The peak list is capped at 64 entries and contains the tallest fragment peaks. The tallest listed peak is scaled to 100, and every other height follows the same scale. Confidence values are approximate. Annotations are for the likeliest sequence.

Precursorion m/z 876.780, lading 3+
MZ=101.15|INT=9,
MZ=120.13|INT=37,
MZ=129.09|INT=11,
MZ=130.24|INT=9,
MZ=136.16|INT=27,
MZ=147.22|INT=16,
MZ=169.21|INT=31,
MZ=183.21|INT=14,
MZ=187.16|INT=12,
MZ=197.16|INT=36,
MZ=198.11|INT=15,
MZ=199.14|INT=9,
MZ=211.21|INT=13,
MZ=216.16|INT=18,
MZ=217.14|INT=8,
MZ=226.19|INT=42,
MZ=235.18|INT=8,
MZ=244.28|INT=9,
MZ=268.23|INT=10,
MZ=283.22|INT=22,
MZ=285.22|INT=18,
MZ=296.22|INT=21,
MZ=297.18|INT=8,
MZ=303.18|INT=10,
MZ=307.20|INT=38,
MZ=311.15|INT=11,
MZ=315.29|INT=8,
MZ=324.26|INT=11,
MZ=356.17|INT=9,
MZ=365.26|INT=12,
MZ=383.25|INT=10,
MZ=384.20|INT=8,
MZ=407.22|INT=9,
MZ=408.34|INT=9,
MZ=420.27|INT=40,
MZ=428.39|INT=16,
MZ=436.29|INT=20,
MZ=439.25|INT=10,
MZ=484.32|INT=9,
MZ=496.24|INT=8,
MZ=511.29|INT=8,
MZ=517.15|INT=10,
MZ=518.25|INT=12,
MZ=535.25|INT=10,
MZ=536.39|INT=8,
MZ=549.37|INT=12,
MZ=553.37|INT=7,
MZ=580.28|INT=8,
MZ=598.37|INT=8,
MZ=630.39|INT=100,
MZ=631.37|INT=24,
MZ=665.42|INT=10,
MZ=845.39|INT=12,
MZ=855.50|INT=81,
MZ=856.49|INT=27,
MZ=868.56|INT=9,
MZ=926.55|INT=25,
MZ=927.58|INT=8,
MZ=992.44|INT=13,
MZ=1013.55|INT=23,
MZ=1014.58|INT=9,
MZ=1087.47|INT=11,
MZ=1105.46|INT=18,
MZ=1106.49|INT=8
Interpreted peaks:
m/z 147.22: y1
m/z 307.20: y2
m/z 420.27: y3
m/z 630.39: y5
m/z 855.50: y7
m/z 428.39: y7(2+)
m/z 926.55: y8
m/z 1013.55: y9
m/z 311.15: b2
m/z 439.25: b3
m/z 496.24: b4
m/z 845.39: b7
m/z 992.44: b8
m/z 1105.46: b9
m/z 553.37: b9(2+)
m/z 129.09: y1-H2O
m/z 1087.47: b9-H2O
m/z 120.13: F immonium
m/z 136.16: Y immonium
m/z 631.37: y5 isotope
m/z 856.49: y7 isotope
m/z 927.58: y8 isotope
m/z 1014.58: y9 isotope
m/z 1106.49: b9 isotope
Proposed sequence: YFQGSFDFLPVVSQSAPQPILC[Carbamidomethyl]K - very high, 99%
Modified residues: carbamidomethylation on C22; Elemental formula: C123H182N28O34S; Theoretical neutral mass: 2627.3094 Da; Bond coverage: 13 of 22; Neutral mass: 2627.318 Da; Order taken from the database: Y1-F2, S5-D7, P10-Q14, P17-Q18, P19-I20

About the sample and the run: Taxonomy: Salmonella phage SPN3US. Recorded for this sample: material: cells; medium: M9CA medium with glucose. Proteins were cut into peptides with trypsin. Spectra were acquired on Orbitrap Fusion Lumos. Expect fragment mass errors of up to 0.5 m/z.